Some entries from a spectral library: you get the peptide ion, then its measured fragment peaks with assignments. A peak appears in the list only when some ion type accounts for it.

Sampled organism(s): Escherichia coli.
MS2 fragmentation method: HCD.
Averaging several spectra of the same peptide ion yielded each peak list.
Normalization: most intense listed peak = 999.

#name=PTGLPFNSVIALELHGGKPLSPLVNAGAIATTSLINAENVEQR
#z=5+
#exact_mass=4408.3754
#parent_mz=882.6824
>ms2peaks
[959.454]=999 <y8>
[917.848]=676 <b28³⁺>
[369.213]=630 <b4>
[1072.538]=577 <y9>
[341.219]=552 <a4>
[774.372]=449 <y6>
[845.411]=416 <y7>
[645.332]=338 <y5>
[256.129]=298 <b3>
[432.220]=298 <y3>
[303.178]=257 <y2>
[955.546]=244 <b29³⁺>
[894.167]=179 <b27³⁺>
[175.119]=174 <y1>
[979.223]=171 <b30³⁺>
[942.425]=157 <y8-NH3>
[199.108]=151 <b2>
[238.119]=142 <b3-H2O>
[531.290]=130 <y4>
[1272.658]=114 <y11>
[1055.515]=105 <y9-NH3>
[1185.623]=103 <y10>
[795.440]=102 <b15²⁺>
[171.113]=93 <a2>
[813.465]=78 <b24³⁺>
[875.159]=74 <b26³⁺>
[186.087]=72 <int NA>
[916.505]=66 <b18²⁺>
[257.128]=63 <b3 isotope>
[228.134]=62 <a3>
[185.092]=54 <int SP>
[173.092]=52 <int AT>
[1219.699]=51 <b24²⁺>
[268.166]=49 <int GLP>
[314.146]=49 <int NAGA>
[851.479]=48 <b25³⁺>
//
ID confidence: 0.99